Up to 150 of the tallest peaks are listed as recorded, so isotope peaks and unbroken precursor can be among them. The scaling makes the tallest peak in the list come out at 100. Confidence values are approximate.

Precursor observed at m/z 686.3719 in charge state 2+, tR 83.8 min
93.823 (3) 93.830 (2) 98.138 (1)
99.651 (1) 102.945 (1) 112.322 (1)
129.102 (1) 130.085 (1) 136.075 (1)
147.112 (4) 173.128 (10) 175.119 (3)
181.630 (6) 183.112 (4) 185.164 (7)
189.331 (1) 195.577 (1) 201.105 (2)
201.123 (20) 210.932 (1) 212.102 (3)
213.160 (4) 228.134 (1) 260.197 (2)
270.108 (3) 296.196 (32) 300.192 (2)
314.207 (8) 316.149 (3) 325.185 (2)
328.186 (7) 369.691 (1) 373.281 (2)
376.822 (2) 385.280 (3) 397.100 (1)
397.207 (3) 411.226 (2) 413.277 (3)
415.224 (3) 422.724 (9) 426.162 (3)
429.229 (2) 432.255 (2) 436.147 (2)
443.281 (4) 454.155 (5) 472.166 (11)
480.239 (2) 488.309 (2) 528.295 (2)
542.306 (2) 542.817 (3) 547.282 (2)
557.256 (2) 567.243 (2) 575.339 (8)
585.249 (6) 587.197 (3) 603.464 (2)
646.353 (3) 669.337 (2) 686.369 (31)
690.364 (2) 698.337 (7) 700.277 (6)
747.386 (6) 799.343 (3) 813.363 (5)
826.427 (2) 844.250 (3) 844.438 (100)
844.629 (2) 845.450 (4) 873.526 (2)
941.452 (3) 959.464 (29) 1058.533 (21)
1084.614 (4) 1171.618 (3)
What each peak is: 147.112 y1 +K, 260.197 y2 +I, 373.281 y3 +I, 488.309 y4 +D, 575.339 y5 +S, 690.364 y6 +D, 747.386 y7 +G, 844.438 y8 +P, 422.724 y8(2+), 959.464 y9 +D, 480.239 y9(2+), 1058.533 y10 +V, 1171.618 y11 +I, 201.123 b2 +LS, 314.207 b3 +I, 413.277 b4 +V, 129.102 y1-18, 130.085 y1-17, 826.427 y8-18, 941.452 y9-18, 183.112 b2-18, 296.196 b3-18, 173.128 a2, 385.280 a4, 686.369 p(2+), 185.164 int. IV-28, 213.160 int. IV, 270.108 int. DPG, 300.192 int. SIV, 316.149 int. SDI, 328.186 int. IVD, 472.166 int. PGDSD, 585.249 int. PGDSDI
What it could be: {"LSIVDPGDSDIIK": "confident, 99%"}
Modifications: none
Calculated mass: 1370.7293 Da
Precursor mass error: -0.0 ppm
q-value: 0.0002
Specificity: one end was not made by the enzyme

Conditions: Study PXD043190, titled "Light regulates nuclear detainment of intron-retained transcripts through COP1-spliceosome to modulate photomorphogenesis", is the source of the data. The sample comes from Arabidopsis thaliana. Conditions of this sample: genotype: DCS2 overexpression (YFP tag); treatment: immunoprecipitation bait DCS2 (YFP tag). Digestion: trypsin. Peptides were fragmented with HCD and the spectra were recorded on Orbitrap Fusion.